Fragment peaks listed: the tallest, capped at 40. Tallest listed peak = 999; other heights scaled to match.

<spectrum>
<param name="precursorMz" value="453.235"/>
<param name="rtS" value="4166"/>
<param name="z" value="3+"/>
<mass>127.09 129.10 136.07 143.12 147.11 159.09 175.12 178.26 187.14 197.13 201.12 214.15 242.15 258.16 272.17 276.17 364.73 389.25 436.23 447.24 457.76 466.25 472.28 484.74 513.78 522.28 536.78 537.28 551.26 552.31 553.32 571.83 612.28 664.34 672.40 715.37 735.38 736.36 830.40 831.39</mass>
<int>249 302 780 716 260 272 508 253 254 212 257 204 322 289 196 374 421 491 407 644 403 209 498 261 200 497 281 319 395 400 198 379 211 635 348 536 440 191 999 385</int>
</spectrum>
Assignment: VWNKDYYITR
Est. probability: 99%
Chemical formula: C64H92N16O17
Intensity explained: 39%
Cleavages seen: 7 of 9
Precursor neutral mass: 1356.683 Da
Fragment ions:
175.12,y(1)
276.17,y(2)
389.25,y(3)
552.31,y(4)
715.37,y(5)
830.40,y(6)
536.78,y(8) 2+
258.16,a(2)
447.24,parent-H2O 3+
136.07,imm(Y)
159.09,imm(W)
537.28,y(8) 2+ isotope

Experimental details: Digest: trypsin. Fragmented using HCD.